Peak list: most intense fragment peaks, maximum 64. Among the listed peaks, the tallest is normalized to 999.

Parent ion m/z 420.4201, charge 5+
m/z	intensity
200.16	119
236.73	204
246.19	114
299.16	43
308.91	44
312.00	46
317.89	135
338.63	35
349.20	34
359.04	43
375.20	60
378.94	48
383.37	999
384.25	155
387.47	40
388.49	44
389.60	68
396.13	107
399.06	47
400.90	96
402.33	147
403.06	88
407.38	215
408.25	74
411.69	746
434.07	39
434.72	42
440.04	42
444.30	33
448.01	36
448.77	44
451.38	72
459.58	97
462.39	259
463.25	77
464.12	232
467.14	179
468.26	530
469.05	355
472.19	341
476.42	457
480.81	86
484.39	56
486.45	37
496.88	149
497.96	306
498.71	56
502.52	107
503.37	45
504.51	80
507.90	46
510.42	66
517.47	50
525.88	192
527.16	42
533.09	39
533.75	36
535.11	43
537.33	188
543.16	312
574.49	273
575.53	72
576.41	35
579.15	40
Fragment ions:
y2	246.19
y3	375.20
y4	472.19
y4 2+	236.73
y5	543.16
y11 2+	525.88
y12 2+	574.49
y12 3+	383.37
b9 2+	476.42
a2	200.16
ID: (+57.02)-GLHHSAGPHPPGKGPAAPEAR - outside chance, 25%; or GLH(+57.02)HSAGPHPPGKGPAAPEAR - outside chance, 15%; or GLHH(+57.02)SAGPHPPGKGPAAPEAR - outside chance, 15%; or GLHHSAGPH(+57.02)PPGKGPAAPEAR - outside chance, 10%; or anything else - outside chance, 35%
The fragments leave the site open.

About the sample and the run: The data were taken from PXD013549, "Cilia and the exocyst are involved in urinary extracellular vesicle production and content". Organism of origin: Canis lupus familiaris. Sample details: strain: MDCK; material: extracellular vesicles from conditioned medium; medium: MEM with 5% exosome-depleted FBS; extract: ultracentrifugation pellet, tryptic digest. Digested with trypsin. Data acquired on LTQ Orbitrap Elite. Fragments were measured at unit resolution, so match them within 0.5 m/z.